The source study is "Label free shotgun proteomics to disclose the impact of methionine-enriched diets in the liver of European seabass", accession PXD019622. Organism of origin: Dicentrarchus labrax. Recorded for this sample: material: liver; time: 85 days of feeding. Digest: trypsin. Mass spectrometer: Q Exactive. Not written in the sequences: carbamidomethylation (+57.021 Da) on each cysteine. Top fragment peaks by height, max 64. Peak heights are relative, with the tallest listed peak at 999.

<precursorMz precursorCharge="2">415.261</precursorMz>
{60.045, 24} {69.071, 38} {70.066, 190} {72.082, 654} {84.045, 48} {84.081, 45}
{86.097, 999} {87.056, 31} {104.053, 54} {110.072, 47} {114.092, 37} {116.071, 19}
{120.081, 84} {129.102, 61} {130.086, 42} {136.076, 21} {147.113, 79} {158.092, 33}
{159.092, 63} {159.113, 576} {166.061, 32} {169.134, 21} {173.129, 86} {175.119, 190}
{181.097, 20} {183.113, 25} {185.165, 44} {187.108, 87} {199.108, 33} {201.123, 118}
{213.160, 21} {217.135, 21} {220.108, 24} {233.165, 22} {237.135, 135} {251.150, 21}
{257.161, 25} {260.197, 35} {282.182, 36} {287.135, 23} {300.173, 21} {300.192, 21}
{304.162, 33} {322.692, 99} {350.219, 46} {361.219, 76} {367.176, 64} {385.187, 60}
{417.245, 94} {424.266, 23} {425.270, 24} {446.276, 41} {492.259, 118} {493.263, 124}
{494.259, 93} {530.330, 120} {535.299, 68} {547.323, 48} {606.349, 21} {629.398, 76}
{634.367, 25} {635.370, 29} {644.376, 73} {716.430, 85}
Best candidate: LSVLLER
Confidence: very strong, 98%
Mods: none
Monoisotopic mass: 828.5069 Da
Intensity explained: 60%
Cleavages seen: 6 of 6
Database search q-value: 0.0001
Order not fixed by the main ion series: none
Assignments: imm(L/I) (86.097) | imm(V) (72.082) | internal SV-CO (159.113) | y1+ (175.119) | y4+ (530.330) | b2+ (201.123) | y3+ (417.245) | internal SV (187.108) | a2+ (173.129) | y6+ (716.430) | y5+ (629.398) | imm(E-H2O) (84.045) | internal VL-CO (185.165) | b3-H2O+ (282.182) | y1-NH3+ (158.092) | y2+ (304.162) | b2-H2O+ (183.113) | imm(S) (60.045) | y2-NH3+ (287.135) | internal VL (213.160) | b3+ (300.192)